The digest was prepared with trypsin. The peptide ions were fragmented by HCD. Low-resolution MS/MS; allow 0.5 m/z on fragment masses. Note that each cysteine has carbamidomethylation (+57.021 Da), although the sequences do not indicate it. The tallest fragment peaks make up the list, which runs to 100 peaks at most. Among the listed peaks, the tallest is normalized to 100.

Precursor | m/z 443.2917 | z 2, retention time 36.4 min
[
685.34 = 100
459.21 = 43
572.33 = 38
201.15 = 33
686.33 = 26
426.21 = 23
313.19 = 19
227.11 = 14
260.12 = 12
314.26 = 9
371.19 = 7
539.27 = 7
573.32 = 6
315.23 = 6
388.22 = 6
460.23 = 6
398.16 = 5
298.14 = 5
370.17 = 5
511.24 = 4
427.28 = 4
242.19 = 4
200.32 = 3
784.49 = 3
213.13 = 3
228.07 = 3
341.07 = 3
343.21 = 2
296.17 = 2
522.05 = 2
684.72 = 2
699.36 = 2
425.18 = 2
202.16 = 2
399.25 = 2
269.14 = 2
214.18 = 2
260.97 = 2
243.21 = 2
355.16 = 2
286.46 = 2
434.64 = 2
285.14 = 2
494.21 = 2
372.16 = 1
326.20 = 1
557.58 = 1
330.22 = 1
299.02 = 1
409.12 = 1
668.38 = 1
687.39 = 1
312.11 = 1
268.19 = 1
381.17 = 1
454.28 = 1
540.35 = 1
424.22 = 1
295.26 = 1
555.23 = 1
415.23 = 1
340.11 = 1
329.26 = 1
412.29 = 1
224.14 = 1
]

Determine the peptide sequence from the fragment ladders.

The neutral mass calculated from the precursor m/z 443.2917 and charge 2+ is 884.569 Da.

From a start of water plus a proton (19.018), the y ions read from the C-terminal end:
y2 260.12: +241.10 = perhaps K/Q + L/I (order unknown)
y3 388.22: +128.10 = K/Q
y4 459.21: +70.99 = A
y5 572.33: +113.12 = L/I
y6 685.34: +113.01 = L/I
y7 784.49: +99.15 = V
From the end of the y ladder to the whole peptide (MH+): 101.09 = T

In the b series, reading runs from the N-terminus and begins at a proton (1.007):
b2 201.15: +200.14 = perhaps A + E, or L/I + S, or T + V (order unknown)
b4 427.28: +226.13 = perhaps E + P, or L/I + L/I (order unknown)

These singly charged ions give only part of the sequence: TVLLA(K/Q)(241.10 Da). Leu and Ile weigh the same, so both are written L.

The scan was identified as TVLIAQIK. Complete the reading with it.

IK accounts for the 241.10 gap (calc. 241.179).
Peptide mass: 884.570 Da (calculated).

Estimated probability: 0.99
Identified fragments: 201.15: b2, 242.19: y2-H2O, 260.12: y2, 296.17: b3-H2O, 343.21: y6²⁺, 370.17: y3-H2O, 371.19: y3-NH3, 372.16: y3-NH3+i, 388.22: y3, 427.28: b4, 459.21: y4, 460.23: y4+i, 572.33: y5, 573.32: y5+i, 685.34: y6, 686.33: y6+i, 784.49: y7